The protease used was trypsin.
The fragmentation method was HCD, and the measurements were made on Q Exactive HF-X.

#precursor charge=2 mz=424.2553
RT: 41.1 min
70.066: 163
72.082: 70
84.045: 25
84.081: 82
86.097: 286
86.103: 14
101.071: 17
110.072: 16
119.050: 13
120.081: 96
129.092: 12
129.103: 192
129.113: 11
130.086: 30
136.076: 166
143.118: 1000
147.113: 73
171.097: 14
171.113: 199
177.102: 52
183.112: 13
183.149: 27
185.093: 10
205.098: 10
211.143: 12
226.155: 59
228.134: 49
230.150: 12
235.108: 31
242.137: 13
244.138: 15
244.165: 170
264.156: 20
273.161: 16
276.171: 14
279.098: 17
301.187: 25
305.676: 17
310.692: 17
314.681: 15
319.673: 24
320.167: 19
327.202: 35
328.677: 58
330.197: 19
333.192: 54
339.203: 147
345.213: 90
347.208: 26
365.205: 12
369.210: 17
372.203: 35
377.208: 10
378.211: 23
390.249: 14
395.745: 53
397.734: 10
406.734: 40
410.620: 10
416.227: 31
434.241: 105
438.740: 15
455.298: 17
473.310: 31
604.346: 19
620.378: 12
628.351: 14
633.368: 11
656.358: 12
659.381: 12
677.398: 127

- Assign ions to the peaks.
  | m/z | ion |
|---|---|
| 70.066 | imm. P |
| 84.081 | imm. K-NH3 |
| 86.097 | imm. L/I |
| 120.081 | imm. F |
| 129.103 | y1-H2O+ |
| 130.086 | y1-NH3+ |
| 147.113 | y1+ |
| 226.155 | y2-H2O+ |
| 230.150 | b2+ |
| 244.165 | y2+ |
| 301.187 | y3+ |
| 416.227 | b4-H2O+ |
| 434.241 | b4+ |
| 604.346 | b6+ |

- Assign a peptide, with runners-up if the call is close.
  KTGFIGPK - confident

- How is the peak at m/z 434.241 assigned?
  Identity of m/z 434.241: b4+ - the first 4 residues (KTGF), charge 1+.

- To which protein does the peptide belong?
  Solute carrier family 35 member G1 (Slc35g1, Q8BY79), residues 123 to 130.

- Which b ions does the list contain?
  b2, b4 and b6.